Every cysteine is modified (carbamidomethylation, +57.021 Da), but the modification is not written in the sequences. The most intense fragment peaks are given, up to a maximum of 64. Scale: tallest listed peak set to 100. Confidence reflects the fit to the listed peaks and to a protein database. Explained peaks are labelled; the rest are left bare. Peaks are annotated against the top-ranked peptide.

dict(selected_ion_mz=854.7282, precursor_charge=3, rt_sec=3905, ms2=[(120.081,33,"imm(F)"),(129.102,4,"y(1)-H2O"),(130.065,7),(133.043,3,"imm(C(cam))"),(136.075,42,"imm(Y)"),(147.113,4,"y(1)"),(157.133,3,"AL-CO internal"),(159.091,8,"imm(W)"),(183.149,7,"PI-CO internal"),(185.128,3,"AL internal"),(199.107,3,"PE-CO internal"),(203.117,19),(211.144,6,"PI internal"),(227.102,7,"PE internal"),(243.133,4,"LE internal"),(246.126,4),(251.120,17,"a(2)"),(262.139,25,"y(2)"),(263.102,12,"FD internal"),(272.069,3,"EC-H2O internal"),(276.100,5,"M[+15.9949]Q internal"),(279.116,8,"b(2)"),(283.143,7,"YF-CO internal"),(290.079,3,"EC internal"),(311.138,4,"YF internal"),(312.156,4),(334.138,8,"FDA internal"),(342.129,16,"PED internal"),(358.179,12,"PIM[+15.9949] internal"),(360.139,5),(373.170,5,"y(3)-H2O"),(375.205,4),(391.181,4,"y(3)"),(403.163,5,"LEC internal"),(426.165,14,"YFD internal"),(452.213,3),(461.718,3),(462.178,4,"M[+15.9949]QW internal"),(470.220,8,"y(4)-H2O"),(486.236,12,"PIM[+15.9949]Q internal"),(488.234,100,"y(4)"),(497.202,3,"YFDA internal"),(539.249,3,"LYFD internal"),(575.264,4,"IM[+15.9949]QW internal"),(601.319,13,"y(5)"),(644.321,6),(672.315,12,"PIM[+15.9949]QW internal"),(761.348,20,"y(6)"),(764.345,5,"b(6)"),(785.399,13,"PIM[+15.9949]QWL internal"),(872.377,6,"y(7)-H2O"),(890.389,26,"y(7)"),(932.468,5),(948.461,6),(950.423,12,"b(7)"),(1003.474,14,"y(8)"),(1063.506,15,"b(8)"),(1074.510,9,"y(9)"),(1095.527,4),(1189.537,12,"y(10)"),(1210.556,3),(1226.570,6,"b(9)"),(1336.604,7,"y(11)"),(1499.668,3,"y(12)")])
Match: FMPIM[+15.9949]QWLYFDALECLPEDK - 98%
PTMs: oxidation on M5; Molecular formula: C119H172N24O33S3; Monoisotopic mass: 2561.1681 Da; Backbone bonds with an ion: 15 of 19; Organism: Homo sapiens; Residues whose order the peaks leave open: F1-M2, P3-Q6

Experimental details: Organism(s): Homo sapiens. Experimental condition: strain: HEK293; material: cells; extract: total proteome; method: SILAC labelling; fraction: 03. The digestion used trypsin. MS/MS fragmentation: HCD.